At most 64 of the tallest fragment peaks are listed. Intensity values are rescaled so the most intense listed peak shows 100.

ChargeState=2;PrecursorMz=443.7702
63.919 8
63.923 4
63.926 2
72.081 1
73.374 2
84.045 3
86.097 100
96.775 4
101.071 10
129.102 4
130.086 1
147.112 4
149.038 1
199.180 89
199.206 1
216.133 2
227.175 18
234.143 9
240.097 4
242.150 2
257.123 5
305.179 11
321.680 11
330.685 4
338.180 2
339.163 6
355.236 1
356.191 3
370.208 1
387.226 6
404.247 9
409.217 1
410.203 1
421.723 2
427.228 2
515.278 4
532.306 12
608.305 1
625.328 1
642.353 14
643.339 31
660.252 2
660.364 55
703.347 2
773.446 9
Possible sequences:
1) LIQQVASK 0.99
Mods: none
Molecular formula: C39H71N11O12
Calculated mass: 885.5284 Da
Mass error: -2.8 ppm
Matched intensity: 90%
Neutral mass: 885.526 Da
Order not shown by the fragments: none
Fragment ions: 86.097 = Imm-L/I; 199.180 = a(2); 660.364 = y(6); 643.339 = y(6)-NH3; 227.175 = b(2); 642.353 = y(6)-H2O; 532.306 = y(5); 305.179 = y(3); 321.680 = y(6)-H2O(2+); 101.071 = Imm-Q; 773.446 = y(7); 234.143 = y(2); 404.247 = y(4); 387.226 = y(7)(2+); 257.123 = internal QQ; 147.112 = y(1); 515.278 = y(5)-NH3; 330.685 = y(6)(2+); 129.102 = y(1)-H2O; 356.191 = internal QQV; 84.045 = Imm-Q-NH3; 427.228 = internal QQVA; 242.150 = internal IQ; 216.133 = y(2)-H2O; 72.081 = Imm-V; 355.236 = b(3); 370.208 = internal IQQ; 130.086 = y(1)-NH3

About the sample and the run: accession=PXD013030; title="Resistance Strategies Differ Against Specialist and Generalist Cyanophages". Sample conditions: organism: Synechococcus; treatment: cyanophage infection. Enzyme used for proteolysis: trypsin. Instrument and fragmentation method: Q Exactive, HCD.